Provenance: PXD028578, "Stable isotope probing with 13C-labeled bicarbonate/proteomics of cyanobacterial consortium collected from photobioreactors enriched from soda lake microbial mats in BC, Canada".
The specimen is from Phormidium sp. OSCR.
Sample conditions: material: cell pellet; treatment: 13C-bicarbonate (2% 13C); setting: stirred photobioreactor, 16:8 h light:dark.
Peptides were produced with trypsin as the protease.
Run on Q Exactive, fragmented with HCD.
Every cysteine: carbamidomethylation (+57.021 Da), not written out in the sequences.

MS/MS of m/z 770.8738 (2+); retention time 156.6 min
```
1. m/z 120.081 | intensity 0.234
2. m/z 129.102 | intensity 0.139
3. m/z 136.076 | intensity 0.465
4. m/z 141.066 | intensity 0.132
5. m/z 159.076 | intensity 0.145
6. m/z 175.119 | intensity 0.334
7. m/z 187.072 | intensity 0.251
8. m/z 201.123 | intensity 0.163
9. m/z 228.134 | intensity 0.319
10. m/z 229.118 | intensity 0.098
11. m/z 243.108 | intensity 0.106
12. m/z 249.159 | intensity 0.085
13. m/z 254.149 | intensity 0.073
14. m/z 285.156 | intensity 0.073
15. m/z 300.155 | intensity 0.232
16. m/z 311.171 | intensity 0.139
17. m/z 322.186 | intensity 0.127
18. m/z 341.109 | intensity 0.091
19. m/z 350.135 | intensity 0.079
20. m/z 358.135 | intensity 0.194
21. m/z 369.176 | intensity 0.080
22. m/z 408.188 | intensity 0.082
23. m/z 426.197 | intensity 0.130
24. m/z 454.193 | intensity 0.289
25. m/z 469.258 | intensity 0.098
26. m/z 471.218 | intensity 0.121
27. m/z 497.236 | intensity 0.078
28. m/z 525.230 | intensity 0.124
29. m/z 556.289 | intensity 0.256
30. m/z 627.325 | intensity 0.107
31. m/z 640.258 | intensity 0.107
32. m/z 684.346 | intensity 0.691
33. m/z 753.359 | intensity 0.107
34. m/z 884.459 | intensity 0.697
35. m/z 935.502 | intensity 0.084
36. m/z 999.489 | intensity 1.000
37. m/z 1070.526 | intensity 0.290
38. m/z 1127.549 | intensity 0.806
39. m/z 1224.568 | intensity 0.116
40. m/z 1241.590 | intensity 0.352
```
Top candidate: ADLNGADLSGASFFR
ID confidence: secure, 99%
Elemental formula: C67H101N19O23
Error: +0.8 ppm
Share of listed intensity explained: 81%
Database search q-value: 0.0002
Precursor neutral mass: 1539.733 Da
Residues the ladder does not order: A1-D2, L8-S9
Ion assignments: 120.081 Imm-F, 159.076 a2, 175.119 y1, 187.072 b2, 201.123 internal LS, 228.134 internal LN, 229.118 internal DL, 243.108 internal NGA, 285.156 internal LNG, 300.155 b3, 322.186 y2, 358.135 internal NGAD, 454.193 b5-NH3, 469.258 y3, 471.218 b5, 525.230 b6-NH3, 556.289 y4, 627.325 y5, 640.258 b7-NH3, 684.346 y6, 884.459 y8, 999.489 y9, 1070.526 y10, 1127.549 y11, 1224.568 y12-NH3, 1241.590 y12